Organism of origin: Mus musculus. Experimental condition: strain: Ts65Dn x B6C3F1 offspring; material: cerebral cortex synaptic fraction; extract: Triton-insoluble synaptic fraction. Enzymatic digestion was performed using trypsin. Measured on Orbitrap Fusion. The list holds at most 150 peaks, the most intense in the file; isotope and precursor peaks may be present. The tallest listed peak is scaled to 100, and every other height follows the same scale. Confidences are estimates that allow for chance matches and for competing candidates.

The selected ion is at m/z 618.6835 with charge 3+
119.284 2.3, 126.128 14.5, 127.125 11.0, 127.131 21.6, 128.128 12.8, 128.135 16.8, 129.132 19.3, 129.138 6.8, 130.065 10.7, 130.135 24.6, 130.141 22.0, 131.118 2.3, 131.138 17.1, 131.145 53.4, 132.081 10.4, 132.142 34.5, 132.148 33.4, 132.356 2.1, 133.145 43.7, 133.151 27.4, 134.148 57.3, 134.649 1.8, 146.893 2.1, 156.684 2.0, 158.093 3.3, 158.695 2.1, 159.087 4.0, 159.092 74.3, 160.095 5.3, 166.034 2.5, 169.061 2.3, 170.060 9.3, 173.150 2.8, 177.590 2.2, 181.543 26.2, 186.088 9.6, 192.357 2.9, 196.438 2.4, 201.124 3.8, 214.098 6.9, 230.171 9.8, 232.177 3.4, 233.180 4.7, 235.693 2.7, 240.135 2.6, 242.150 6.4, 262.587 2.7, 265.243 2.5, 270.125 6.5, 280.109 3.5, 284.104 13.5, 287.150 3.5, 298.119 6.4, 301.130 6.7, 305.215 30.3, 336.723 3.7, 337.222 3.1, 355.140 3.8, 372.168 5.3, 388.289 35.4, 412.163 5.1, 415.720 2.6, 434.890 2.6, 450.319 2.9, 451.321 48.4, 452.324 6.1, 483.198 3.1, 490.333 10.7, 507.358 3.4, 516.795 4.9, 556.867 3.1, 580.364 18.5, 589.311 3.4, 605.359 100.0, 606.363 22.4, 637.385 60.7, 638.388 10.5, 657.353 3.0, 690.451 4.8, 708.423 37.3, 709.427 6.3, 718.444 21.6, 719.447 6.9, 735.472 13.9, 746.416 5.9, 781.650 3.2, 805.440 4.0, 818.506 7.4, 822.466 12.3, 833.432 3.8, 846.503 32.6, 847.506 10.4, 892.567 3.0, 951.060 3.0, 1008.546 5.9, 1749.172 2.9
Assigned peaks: 126.13 = reporter ion | 127.13 = reporter ion | 127.13 = reporter ion | 128.13 = reporter ion | 128.14 = reporter ion | 129.13 = reporter ion | 129.14 = reporter ion | 130.14 = reporter ion | 130.14 = reporter ion | 131.14 = reporter ion | 131.15 = reporter ion | 132.14 = reporter ion | 132.15 = reporter ion | 133.15 = reporter ion | 133.15 = reporter ion | 134.15 = reporter ion | 158.09 = internal NA-CO | 159.09 = imm(W) | 160.10 = imm(W) iso1 | 186.09 = internal NA | 242.15 = internal LQ | 301.13 = internal WN | 305.22 = cleaved tag | 372.17 = internal WNA | 451.32 = y1 | 452.32 = y1 iso1 | 490.33 = b2 | 516.80 = b6++ | 580.36 = y2 | 605.36 = b3 | 606.36 = b3 iso1 | 637.39 = y3 | 638.39 = y3 iso1 | 690.45 = a4 | 708.42 = y4 | 709.43 = y4 iso1 | 718.44 = b4 | 719.45 = b4 iso1 | 805.44 = y5-NH3 | 818.51 = a5 | 822.47 = y5 | 846.50 = b5 | 847.51 = b5 iso1 | 1008.55 = y6
First choice: K[TMTpro]GDLQWNAGEK[TMTpro] (confidence 98%)
Mass error: -0.3 ppm
Bonds covered: 9 of 10
Protein: Clathrin coat assembly protein AP180 (Snap91, Q61548)
Residues: 775-785
Neutral mass: 1853.029 Da
Order not fixed by the main ion series: K1-G2